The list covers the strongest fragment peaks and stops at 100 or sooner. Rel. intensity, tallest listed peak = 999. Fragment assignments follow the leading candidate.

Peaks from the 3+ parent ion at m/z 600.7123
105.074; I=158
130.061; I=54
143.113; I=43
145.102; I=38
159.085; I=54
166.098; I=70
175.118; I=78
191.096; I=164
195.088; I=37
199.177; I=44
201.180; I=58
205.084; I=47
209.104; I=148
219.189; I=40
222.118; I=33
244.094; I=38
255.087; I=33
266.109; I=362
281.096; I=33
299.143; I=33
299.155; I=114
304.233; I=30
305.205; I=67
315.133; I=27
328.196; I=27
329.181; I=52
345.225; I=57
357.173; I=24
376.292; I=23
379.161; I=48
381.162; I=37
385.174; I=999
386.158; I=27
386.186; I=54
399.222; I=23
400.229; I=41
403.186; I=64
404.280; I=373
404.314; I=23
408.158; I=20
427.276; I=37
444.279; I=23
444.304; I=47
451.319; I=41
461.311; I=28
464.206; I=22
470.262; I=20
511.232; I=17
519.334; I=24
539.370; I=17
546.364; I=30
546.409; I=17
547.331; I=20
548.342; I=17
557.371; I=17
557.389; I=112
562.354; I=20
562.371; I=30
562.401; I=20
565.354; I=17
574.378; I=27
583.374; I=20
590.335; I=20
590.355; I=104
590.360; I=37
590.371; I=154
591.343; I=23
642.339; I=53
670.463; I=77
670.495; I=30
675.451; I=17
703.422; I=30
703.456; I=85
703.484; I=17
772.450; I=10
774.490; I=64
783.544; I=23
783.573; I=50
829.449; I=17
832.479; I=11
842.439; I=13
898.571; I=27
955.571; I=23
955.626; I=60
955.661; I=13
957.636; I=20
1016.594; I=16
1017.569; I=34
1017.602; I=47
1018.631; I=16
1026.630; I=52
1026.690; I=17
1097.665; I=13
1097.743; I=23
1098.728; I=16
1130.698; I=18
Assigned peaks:
175.118 → y1
345.225 → y3
557.371 → y5
670.463 → y6
783.544 → y7
898.571 → y8
1026.630 → y10
1097.665 → y11
404.280 → b1
590.360 → b2
703.456 → b3
774.490 → b4
1017.569 → b7
328.196 → y3-NH3
376.292 → a1
562.371 → a2
675.451 → a3
Interpretation: (+304.21)-VWIAAGDIILVGLR, 99%
Formula: C78[13C]7H142N21[15N]O20
Monoisotopic mass: 1799.0976 Da
Error: +9.7 ppm
Matched intensity: 19%
Backbone bonds with an ion: 10 of 13
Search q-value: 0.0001
Precursor neutral mass: 1799.115 Da

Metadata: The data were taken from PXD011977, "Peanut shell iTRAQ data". The sample derives from Arachis hypogaea. The sample: run type: fraction series; material: shell; extract: high-pH reversed-phase peptide fraction; itraq channels: mixed treatment conditions. Proteins were proteolysed with trypsin. The data come from TripleTOF 5600.